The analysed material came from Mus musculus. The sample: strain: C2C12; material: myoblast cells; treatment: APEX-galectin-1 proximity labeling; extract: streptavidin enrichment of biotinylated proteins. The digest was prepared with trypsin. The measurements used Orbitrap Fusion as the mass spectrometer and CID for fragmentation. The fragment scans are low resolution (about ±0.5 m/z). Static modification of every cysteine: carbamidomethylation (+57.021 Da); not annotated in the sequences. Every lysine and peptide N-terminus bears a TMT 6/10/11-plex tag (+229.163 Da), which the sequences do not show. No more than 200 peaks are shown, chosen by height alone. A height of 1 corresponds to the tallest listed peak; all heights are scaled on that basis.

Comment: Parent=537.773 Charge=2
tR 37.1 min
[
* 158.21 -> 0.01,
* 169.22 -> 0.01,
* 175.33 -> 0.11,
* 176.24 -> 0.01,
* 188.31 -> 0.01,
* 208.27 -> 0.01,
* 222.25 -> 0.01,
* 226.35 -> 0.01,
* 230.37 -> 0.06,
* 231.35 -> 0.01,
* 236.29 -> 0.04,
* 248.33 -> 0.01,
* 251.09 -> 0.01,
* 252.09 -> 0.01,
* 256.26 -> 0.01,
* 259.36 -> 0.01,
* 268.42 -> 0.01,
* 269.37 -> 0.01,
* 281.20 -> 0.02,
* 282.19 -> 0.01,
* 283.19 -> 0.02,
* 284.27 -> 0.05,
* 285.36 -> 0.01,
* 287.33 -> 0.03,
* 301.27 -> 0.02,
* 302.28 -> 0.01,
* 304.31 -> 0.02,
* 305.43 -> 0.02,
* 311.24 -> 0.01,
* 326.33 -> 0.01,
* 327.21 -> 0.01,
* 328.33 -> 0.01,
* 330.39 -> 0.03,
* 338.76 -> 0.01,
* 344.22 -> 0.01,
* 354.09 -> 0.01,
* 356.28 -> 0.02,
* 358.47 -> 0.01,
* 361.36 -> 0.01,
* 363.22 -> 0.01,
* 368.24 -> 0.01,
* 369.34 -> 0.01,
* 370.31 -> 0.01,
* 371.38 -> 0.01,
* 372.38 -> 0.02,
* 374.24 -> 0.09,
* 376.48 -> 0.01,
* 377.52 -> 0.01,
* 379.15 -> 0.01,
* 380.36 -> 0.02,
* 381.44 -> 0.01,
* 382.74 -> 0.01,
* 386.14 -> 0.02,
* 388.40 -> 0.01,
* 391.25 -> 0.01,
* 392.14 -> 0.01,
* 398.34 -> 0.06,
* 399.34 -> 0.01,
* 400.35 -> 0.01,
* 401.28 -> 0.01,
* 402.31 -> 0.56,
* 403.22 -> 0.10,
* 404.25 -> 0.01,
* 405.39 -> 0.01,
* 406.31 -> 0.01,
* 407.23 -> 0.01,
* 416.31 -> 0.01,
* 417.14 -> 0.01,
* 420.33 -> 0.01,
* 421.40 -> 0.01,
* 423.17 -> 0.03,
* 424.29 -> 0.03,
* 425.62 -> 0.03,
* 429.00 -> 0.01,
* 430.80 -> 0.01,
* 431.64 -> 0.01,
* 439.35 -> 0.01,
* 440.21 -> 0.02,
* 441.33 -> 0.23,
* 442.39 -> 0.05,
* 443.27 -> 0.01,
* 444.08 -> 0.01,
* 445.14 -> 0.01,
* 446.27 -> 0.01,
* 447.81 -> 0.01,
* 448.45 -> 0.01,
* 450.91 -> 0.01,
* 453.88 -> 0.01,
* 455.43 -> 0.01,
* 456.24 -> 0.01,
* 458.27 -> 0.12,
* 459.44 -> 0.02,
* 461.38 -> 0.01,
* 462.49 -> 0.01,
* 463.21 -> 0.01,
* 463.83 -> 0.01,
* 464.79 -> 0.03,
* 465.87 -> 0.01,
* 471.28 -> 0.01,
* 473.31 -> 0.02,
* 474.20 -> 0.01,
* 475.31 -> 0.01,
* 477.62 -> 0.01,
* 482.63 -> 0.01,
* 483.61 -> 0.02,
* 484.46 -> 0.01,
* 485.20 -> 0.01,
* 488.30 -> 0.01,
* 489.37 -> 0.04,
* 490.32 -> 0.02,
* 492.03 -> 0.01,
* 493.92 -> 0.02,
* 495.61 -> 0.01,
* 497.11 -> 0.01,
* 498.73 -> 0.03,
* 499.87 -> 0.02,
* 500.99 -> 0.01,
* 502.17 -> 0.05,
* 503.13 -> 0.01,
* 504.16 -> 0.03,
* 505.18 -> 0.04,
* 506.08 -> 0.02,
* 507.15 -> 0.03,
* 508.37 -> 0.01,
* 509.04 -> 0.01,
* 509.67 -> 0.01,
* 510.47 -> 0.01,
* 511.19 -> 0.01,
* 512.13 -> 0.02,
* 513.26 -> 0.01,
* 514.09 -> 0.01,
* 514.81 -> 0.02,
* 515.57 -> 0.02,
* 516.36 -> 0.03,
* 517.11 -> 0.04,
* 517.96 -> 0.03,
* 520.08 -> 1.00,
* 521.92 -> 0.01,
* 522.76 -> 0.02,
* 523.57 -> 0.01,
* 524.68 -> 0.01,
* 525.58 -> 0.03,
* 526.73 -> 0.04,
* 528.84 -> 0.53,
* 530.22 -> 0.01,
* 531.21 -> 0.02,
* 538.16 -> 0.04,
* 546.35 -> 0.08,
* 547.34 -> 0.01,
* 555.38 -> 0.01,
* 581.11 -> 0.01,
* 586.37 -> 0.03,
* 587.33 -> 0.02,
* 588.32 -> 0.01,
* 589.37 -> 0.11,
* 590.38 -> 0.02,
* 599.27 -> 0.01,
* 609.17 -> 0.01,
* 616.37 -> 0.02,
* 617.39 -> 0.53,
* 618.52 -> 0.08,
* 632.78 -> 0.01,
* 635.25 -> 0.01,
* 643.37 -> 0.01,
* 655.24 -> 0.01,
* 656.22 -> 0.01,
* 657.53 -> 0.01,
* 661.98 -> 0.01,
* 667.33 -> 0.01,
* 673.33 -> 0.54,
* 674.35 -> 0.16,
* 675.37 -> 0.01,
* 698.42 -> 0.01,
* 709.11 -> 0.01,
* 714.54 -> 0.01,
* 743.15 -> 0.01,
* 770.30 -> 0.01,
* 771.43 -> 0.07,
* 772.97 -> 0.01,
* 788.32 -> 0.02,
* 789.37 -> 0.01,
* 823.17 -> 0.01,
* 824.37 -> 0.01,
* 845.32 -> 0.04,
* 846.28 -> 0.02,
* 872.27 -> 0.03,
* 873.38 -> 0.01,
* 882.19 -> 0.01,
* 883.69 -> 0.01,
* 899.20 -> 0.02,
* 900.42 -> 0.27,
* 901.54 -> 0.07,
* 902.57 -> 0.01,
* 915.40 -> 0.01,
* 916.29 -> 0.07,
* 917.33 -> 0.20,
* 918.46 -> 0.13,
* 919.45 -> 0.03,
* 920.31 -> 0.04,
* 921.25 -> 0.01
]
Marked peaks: {"175.33": "y1", "287.33": "b1", "304.31": "y2", "374.24": "a2", "402.31": "b2", "403.22": "b2 iso1", "441.33": "y4-NH3", "442.39": "y4-NH3 iso1", "458.27": "y4", "459.44": "y4 iso1", "489.37": "b3", "490.32": "b3 iso1", "528.84": "p-H2O 2+", "546.35": "b4", "547.34": "b4 iso1", "586.37": "y6", "589.37": "a5", "617.39": "b5", "618.52": "b5 iso1", "673.33": "y7", "674.35": "y7 iso1", "771.43": "b7", "788.32": "y8", "789.37": "y8 iso1", "900.42": "b8", "901.54": "b8 iso1"}
Plausible peptides:
  GDSGAPGER: 99%
Mods: only the fixed ones | Theoretical neutral mass: 1073.5304 Da | Explained intensity: 50% | Backbone bonds with an ion: 7 of 8 | Protein match: Collagen alpha-1(III) chain (Col3a1, P08121) | Protein positions: 674-682 | Protein's organism: Mus musculus | Residues the ladder does not order: P6-G7